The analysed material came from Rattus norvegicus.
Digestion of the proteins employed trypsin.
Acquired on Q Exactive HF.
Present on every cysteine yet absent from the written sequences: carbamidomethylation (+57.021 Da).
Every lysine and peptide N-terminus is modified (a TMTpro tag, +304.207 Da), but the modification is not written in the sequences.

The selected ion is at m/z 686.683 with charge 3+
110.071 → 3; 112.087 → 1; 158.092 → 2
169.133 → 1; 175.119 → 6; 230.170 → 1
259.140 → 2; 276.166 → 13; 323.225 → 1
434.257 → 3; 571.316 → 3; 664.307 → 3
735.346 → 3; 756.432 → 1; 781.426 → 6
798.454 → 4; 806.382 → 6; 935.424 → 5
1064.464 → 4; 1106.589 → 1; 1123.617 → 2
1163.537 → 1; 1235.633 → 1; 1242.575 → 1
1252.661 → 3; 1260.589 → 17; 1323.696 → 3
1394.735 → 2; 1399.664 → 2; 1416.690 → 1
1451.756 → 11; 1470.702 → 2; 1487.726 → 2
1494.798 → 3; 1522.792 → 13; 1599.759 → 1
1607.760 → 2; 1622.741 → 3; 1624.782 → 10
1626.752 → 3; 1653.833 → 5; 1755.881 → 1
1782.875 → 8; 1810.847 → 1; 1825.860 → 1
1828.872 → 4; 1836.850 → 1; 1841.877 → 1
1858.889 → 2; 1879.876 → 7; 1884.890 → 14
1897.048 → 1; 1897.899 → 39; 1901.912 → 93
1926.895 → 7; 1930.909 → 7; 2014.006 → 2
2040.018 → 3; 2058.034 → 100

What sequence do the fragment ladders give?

With a charge of 3+, the precursor at m/z 686.683 amounts to 2057.027 Da as a neutral molecule.

y series, C-terminal residue first, counted from water plus a proton (19.018):
y1 175.119: +156.101 = R
y2 276.166: +101.047 = T
y? 664.307: +388.141 = an unread stretch
y? 735.346: +71.039 = A
y? 806.382: +71.036 = A
y? 935.424: +129.042 = E
y? 1064.464: +129.040 = E
y? 1163.537: +99.073 = V
y? 1260.589: +97.052 = P
y? 1416.690: +156.101 = R
y? 1487.726: +71.036 = A
y? 1624.782: +137.056 = H
End of the y ladder to MH+: 433.25 = E with the terminal +304.21

Starting from a proton (1.007), the b series reads from the N-terminus:
b1 434.257: +433.250 = E with the terminal +304.21
b2 571.316: +137.059 = H
b4 798.454: +227.138 = a gap that may be A + R, or L/I + N, or Q + V (this step gives no order)
b? 1123.617: +325.163 = an unread stretch
b? 1252.661: +129.044 = E
b? 1323.696: +71.035 = A
b? 1394.735: +71.039 = A
b? 1451.756: +57.021 = G
b? 1522.792: +71.036 = A
b? 1653.833: +131.041 = M
b? 1782.875: +129.042 = E
Last b ion to MH+ minus water: 257.15 = a gap that may be R + T (this step gives no order)

So the match is EHARPVEEAAGAMETR, and its mass works out to 2057.028 Da.

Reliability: 0.99
Annotated peaks: y_1 (175.12); y_2 (276.17); y_6 (664.31); y_7 (735.35); y_8 (806.38); y_9 (935.42); y_10 (1064.46); y_11 (1163.54); y_12 (1260.59); y_13 (1416.69); y_14 (1487.73); y_15 (1624.78); b_1 (434.26); b_2 (571.32); b_4 (798.45); b_7 (1123.62); b_8 (1252.66); b_9 (1323.70); b_10 (1394.74); b_11 (1451.76); b_12 (1522.79); b_13 (1653.83); b_14 (1782.88); y_1-NH3 (158.09); y_2-NH3 (259.14); y_12-H2O (1242.58); y_13-NH3 (1399.66); y_14-NH3 (1470.70); y_15-NH3 (1607.76); b_4-NH3 (781.43); b_7-NH3 (1106.59); b_8-NH3 (1235.63); a_12 (1494.80); p (2058.03); Imm-H (110.07); Imm-R-NH3 (112.09)